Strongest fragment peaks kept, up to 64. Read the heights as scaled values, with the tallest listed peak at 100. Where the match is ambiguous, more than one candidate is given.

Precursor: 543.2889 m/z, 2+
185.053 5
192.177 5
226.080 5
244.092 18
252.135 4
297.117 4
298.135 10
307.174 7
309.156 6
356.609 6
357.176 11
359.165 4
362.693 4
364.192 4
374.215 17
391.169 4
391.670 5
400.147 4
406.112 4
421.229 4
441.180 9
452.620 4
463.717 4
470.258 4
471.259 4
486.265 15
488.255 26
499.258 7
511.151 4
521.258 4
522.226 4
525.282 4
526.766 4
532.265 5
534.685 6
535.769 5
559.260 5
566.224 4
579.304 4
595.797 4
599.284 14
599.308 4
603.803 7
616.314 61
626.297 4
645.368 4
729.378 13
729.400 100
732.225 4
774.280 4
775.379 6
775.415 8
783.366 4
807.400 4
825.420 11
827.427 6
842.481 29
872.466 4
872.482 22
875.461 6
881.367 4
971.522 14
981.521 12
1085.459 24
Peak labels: b2-H2O 226.080; b2 244.092; b3 357.176; y3 374.215; b4 470.258; y8++ 486.265; y4 488.255; y5-NH3 599.284; y5 616.314; y6 729.400; y7 842.481; y8 971.522
Call: NEIIQNAQR 99%
Modifications: none | Chemical formula: C44H76N16O16 | Calculated monoisotopic mass: 1084.5625 Da | Error: +0.7 ppm | Matched intensity: 50% | Cleavages seen: 6 of 8 | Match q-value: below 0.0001 | Protein: DNA-directed RNA polymerase II subunit RPB1 (RPO21, P04050) | Taxon: Saccharomyces cerevisiae | Observed mass: 1084.563 Da

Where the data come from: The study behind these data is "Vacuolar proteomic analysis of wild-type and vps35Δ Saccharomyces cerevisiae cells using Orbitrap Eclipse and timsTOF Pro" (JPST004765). The biological material was derived from Saccharomyces cerevisiae. Conditions of this sample: strain: BY4741; material: isolated vacuoles; genotype: wild type; time: stationary phase. The proteins were cleaved with trypsin.